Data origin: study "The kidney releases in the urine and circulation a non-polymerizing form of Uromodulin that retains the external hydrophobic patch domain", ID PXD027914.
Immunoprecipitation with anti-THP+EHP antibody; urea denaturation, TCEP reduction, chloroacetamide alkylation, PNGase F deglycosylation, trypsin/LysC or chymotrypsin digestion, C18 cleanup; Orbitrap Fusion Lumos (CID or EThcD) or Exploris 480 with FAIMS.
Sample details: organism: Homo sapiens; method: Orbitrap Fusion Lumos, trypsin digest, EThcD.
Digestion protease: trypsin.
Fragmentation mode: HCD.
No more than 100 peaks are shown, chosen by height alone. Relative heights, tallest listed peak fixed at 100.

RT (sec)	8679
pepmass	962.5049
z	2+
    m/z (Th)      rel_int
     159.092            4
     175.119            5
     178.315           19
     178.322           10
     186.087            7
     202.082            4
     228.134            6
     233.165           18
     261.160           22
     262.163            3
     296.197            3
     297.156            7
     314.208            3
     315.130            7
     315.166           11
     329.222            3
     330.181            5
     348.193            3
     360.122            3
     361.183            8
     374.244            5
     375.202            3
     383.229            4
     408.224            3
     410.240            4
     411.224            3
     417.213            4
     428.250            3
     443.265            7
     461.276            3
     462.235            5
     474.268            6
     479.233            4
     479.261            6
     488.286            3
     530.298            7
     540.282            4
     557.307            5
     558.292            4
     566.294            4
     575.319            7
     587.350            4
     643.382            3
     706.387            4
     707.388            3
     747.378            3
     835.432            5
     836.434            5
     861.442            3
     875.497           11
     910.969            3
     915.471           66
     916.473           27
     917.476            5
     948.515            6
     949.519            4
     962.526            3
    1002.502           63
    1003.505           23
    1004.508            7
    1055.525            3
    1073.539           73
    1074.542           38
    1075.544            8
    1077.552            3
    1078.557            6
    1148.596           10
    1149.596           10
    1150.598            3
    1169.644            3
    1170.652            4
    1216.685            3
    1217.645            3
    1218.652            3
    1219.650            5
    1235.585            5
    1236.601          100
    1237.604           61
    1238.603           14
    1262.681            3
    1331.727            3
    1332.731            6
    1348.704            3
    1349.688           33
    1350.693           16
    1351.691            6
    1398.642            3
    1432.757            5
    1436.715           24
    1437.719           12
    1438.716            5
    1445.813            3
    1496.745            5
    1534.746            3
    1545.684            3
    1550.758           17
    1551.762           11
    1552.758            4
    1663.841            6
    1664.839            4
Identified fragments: 175.119 [y1]; 361.183 [y3]; 474.268 [y4]; 587.350 [y5]; 747.378 [y6]; 915.471 [y8]; 1002.502 [y9]; 1073.539 [y10]; 1236.601 [y11]; 1349.688 [y12]; 1436.715 [y13]; 1550.758 [y14]; 1663.841 [y15]; 261.160 [b2]; 374.244 [b3]; 488.286 [b4]; 575.319 [b5]; 1055.525 [y10-H2O]; 557.307 [b5-H2O]; 558.292 [b5-NH3]; 233.165 [a2]; 202.082 [int. NS]; 228.134 [int. LN]; 297.156 [int. LNS-H2O]; 315.166 [int. LNS]; 348.193 [int. LYA]; 375.202 [int. FLN]; 428.250 [int. LNSL]; 462.235 [int. FLNS]; 262.163 [b2 isotope]; 916.473 [y8 isotope]; 917.476 [y8 2nd isotope]; 1003.505 [y9 isotope]; 1004.508 [y9 2nd isotope]; 1074.542 [y10 isotope]; 1075.544 [y10 2nd isotope]; 1237.604 [y11 isotope]; 1238.603 [y11 2nd isotope]; 1350.693 [y12 isotope]; 1351.691 [y12 2nd isotope]; 1437.719 [y13 isotope]; 1438.716 [y13 2nd isotope]; 1551.762 [y14 isotope]; 1552.758 [y14 2nd isotope]; 1664.839 [y15 isotope]
Best hit: LFLNSLYASPAC[+57.0215]ILGER
Assignment confidence: confident, 99%
Other possibilities: none close
Chemical formula: C87H138N22O25S; Calculated mass: 1922.9924 Da; Precursor error: +1.5 ppm; Matched intensity: 75%; Backbone bonds with an ion: 13 of 16; Observed mass: 1922.995 Da; Order not fixed by the main ion series: L1-F2, P10-A11, G15-E16